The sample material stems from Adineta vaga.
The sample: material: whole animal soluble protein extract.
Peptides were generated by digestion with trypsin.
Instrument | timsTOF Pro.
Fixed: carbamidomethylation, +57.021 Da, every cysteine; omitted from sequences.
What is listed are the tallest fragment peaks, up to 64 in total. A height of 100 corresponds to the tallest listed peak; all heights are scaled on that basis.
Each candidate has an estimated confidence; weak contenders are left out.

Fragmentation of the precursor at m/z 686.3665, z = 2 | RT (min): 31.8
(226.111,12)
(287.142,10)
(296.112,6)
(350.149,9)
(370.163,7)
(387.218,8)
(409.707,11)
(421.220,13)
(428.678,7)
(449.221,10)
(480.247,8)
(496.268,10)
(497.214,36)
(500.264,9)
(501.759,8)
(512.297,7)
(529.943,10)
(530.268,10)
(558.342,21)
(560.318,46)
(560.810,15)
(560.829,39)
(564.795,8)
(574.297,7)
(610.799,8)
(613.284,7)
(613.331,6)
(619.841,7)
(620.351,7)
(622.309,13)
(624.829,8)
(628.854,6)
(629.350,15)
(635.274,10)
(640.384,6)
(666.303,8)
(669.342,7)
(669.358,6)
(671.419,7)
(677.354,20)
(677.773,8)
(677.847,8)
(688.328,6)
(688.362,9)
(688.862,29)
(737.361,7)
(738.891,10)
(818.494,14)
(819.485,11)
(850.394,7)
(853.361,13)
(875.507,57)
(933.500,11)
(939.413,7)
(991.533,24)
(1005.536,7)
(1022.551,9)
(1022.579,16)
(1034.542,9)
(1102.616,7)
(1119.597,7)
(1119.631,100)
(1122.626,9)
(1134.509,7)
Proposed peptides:
1. DHPFGFIARPSK | very strong
PTMs: none
Calculated mass: 1370.7095 Da
Mass error: +6.5 ppm
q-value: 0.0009
From protein: UBC core domain-containing protein (BJG266_LOCUS11467, A0A813R2B1)
Location: 19-30
Observed mass: 1370.718 Da
Peak annotations: 350.149 is b3, 449.221 is int. PFGF, 497.214 is b4, 558.342 is y5, 560.318 is y10²⁺, 619.841 is y11-H2O²⁺, 628.854 is y11²⁺, 671.419 is y6, 677.354 is prec-H2O²⁺, 677.847 is prec-NH3²⁺, 818.494 is y7, 875.507 is y8, 1005.536 is y9-NH3, 1022.579 is y9, 1102.616 is y10-NH3, 1119.631 is y10